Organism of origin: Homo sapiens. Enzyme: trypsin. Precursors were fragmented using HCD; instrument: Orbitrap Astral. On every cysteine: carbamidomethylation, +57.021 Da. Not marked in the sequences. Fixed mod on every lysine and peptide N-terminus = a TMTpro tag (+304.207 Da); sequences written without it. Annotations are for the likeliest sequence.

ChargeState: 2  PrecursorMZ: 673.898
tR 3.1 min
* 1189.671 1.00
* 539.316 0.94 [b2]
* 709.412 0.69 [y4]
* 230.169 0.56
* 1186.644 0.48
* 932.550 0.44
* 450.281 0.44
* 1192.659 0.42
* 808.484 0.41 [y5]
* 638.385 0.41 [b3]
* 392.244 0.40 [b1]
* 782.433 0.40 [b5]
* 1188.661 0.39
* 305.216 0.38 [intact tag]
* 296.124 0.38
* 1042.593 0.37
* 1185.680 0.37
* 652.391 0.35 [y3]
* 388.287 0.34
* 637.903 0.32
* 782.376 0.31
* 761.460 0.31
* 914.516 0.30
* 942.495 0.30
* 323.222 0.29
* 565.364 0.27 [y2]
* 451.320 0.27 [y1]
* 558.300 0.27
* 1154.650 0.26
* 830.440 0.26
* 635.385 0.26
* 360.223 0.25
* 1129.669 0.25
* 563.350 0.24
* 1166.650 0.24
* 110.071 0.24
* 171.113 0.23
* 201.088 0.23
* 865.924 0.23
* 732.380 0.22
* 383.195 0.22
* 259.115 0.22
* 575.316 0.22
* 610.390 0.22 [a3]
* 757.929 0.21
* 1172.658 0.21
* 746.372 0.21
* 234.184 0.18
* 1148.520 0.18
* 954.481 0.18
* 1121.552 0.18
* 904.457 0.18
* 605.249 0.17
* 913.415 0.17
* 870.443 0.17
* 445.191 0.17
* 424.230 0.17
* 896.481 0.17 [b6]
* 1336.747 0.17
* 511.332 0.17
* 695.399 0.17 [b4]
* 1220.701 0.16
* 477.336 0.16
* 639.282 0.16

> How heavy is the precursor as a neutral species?
(m/z − 1.00728) × 2 = 1345.781 Da.

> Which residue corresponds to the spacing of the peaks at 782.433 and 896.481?
Spacing 114.048 -> asparagine (N), residue mass 114.043.

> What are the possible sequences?
SFVGSNK [very strong, 99%]

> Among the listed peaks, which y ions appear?
y1, y2, y3, y4 and y5.

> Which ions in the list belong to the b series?
b1, b2, b3, b4, b5 and b6.